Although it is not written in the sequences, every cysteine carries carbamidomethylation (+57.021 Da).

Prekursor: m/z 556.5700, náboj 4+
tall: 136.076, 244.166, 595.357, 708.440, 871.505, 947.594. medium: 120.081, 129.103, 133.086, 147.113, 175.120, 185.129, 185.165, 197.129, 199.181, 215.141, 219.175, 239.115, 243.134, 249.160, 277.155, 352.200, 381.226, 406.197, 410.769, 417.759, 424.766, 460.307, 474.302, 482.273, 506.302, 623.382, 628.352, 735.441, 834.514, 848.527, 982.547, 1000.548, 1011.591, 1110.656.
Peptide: PVKPELALVYIEYLLTHPK (confidence 0.90)
Modifications: none | Calculated monoisotopic mass: 2222.2715 Da | Matched intensity: 79% | Bond coverage: 13 of 18 | From protein: Condensin-2 complex subunit G2 (NCAPG2, Q86XI2) | Position in protein: 754-772 | Measured neutral mass: 2222.251 Da | Order not shown by the fragments: P1-V2, K3-A7
What each peak is:
y1-H2O+ 129.103
immonium Y 136.076
y1+ 147.113
internal-LA 185.129
b2+ 197.129
internal-LT 215.141
internal-TH 239.115
internal-EL 243.134
y2+ 244.166
internal-YI-CO 249.160
internal-YI 277.155
internal-LTH 352.200
y3+ 381.226
internal-YIE 406.197
b8++ 424.766
b9++ 474.302
y4+ 482.273
y5+ 595.357
internal-PELALV 623.382
y6+ 708.440
b7+ 735.441
b8+ 848.527
y7+ 871.505
b9+ 947.594
y8+ 1000.548
b10+ 1110.656

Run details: In terms of species, the sample is from Homo sapiens. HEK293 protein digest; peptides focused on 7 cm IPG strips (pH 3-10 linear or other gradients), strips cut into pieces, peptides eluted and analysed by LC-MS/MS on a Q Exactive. Recorded for this sample: run type: fraction series; strain: HEK293; material: cells; dose: 250 µg peptide; fraction: 06. Protein digestion was performed with trypsin. The data were collected using HCD fragmentation.